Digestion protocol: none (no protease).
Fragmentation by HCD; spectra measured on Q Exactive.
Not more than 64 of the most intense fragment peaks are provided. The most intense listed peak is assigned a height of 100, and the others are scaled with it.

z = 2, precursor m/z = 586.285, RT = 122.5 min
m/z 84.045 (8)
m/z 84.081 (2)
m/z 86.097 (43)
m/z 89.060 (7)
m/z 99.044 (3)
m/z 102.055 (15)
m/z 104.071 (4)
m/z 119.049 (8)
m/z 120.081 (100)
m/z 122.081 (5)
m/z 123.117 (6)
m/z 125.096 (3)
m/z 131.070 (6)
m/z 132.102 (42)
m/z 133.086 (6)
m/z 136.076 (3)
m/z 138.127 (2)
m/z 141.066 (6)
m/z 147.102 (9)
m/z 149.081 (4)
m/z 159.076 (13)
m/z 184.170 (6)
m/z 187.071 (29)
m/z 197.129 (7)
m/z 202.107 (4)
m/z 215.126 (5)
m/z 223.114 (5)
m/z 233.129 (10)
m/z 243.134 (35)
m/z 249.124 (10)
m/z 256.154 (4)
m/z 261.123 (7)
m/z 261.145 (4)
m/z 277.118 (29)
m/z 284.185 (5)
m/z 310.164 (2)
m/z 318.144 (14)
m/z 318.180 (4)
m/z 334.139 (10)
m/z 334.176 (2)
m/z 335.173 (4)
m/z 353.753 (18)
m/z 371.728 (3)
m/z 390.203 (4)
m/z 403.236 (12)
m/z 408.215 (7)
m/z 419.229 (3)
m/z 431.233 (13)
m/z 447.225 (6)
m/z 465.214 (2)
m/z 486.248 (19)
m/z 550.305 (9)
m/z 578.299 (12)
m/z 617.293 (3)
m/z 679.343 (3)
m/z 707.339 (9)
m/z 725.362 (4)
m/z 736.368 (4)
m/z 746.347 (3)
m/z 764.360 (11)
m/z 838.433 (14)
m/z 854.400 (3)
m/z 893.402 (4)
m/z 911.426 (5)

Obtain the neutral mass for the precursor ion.
The neutral mass is 1170.555 Da, from (m/z − 1.00728) × 2.

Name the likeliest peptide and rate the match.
{"GEFPYGLFEL": "99%"}

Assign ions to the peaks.
ion	m/z
imm E-H2O	84.045
imm L/I	86.097
imm E	102.055
imm F	120.081
y1	132.102
imm Y	136.076
a2	159.076
b2	187.071
PY-CO internal	233.129
y2-H2O	243.134
EF-CO internal	249.124
PY internal	261.123
y2	261.145
EF internal	277.118
PYG internal	318.144
GLF internal	318.180
b3	334.139
YGL internal	334.176
y3-H2O	390.203
y3	408.215
GLFE internal	447.225
FPYG internal	465.214
PYGLF internal	578.299
PYGLFE internal	707.339
a7	736.368
b7-H2O	746.347
b7	764.360
y7	838.433
b8	911.426

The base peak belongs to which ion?
The signal at m/z 120.081 corresponds to imm F, namely the immonium ion of phenylalanine.